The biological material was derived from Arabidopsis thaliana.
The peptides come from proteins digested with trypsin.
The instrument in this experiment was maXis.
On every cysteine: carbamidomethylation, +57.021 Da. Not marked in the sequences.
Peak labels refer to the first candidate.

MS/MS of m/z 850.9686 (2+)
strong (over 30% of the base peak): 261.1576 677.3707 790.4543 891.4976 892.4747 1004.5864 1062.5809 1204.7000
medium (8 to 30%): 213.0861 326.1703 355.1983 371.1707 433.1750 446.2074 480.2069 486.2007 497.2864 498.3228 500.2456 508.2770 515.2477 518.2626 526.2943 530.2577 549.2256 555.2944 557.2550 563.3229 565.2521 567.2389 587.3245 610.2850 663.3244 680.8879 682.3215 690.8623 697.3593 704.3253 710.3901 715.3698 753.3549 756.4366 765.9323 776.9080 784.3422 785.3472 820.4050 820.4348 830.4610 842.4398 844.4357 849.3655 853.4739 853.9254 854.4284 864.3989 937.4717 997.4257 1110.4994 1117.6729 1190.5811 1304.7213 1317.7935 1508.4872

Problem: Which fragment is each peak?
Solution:
y4: 563.32
y5 +N: 677.37
y6 +I: 790.45
y7 +T: 891.50
y8 +L: 1004.59
y9 +L: 1117.67
y10 +S: 1204.70
y11 +L: 1317.79
b7: 697.36
y13-18^2: 756.44
b5-17: 480.21
b6-17: 567.24
PDL internal: 326.17

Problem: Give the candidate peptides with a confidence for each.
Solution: GNPDLSLLTINFLQR
Assignment confidence: 99%

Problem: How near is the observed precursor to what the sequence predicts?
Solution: The m/z calculates to 850.9701, so the error is -1.8 ppm.

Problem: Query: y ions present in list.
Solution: y4, y5, y6, y7, y8, y9, y10 and y11.